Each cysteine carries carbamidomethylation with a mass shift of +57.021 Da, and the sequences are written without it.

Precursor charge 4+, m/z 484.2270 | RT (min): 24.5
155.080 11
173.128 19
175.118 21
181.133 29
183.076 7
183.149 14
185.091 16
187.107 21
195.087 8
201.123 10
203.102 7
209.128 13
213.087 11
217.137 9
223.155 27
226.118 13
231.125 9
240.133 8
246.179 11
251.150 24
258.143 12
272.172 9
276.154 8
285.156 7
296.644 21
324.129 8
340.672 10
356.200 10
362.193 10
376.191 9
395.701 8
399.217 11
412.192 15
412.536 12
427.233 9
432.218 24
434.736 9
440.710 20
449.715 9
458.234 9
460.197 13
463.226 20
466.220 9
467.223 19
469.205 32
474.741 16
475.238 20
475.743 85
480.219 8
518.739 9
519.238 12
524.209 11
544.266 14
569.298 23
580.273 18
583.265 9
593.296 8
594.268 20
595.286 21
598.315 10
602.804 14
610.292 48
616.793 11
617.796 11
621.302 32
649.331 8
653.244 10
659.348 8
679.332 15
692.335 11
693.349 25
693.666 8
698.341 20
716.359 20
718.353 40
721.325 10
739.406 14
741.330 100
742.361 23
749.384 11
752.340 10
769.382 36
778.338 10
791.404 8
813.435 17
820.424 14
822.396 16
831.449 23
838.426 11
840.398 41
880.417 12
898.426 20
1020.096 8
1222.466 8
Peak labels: b2-NH3 (226.12); y2 (246.18); y5-H2O²⁺ (276.15); y5²⁺ (285.16); b5²⁺ (296.64); y6-H2O²⁺ (340.67); b3-H2O (362.19); y7-H2O²⁺ (376.19); y8-H2O²⁺ (440.71); y8²⁺ (449.72); b8-H2O²⁺ (460.20); b8²⁺ (469.21); b9²⁺ (518.74); y5 (569.30); b10²⁺ (583.27); y6 (698.34); b6 (721.33); y7 (769.38); y8-H2O (880.42); y8 (898.43)
Best match: NKHPDEDTVEAEGHEVK, near certain
Mods: none | Formula: C80H124N24O32 | Precursor mass error: -1.3 ppm

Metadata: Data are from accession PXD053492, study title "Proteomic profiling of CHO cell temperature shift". Species of origin: Cricetulus griseus. Conditions of this sample: strain: CHO-K1 (monoclonal antibody producing); material: cells; medium: SFM-II; treatment: temperature shift to 31 °C. The protein sample was treated with trypsin for digestion. Instrument used: Orbitrap Eclipse. Fragmentation used: HCD.